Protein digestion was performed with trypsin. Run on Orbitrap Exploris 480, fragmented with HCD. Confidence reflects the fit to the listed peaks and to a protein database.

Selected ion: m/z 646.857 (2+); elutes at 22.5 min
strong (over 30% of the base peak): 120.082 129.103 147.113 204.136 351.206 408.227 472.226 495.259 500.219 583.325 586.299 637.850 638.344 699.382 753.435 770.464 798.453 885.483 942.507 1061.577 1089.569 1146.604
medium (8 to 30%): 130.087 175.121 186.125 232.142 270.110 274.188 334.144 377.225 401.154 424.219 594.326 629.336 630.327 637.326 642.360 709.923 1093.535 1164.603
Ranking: {"RDNSLLVSGFGK": 0.99}
Modified residues: none
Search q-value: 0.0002
Protein: Integration host factor subunit alpha (C3Y92_00740, A0A4P6HFG9)
Residues: 43-54
Neutral mass: 1291.699 Da
Ion assignments:
204.136 y2
495.259 y5
798.453 b7
129.103 y1-18
120.082 imm. F
638.344 precursor-17^2
1089.569 b10
942.507 b9
699.382 b6
1061.577 a10
147.113 y1
1146.604 b11
637.850 precursor-18^2
885.483 b8
351.206 y3
408.227 y4
586.299 b5
594.326 y6
186.125 y2-18
130.087 y1-17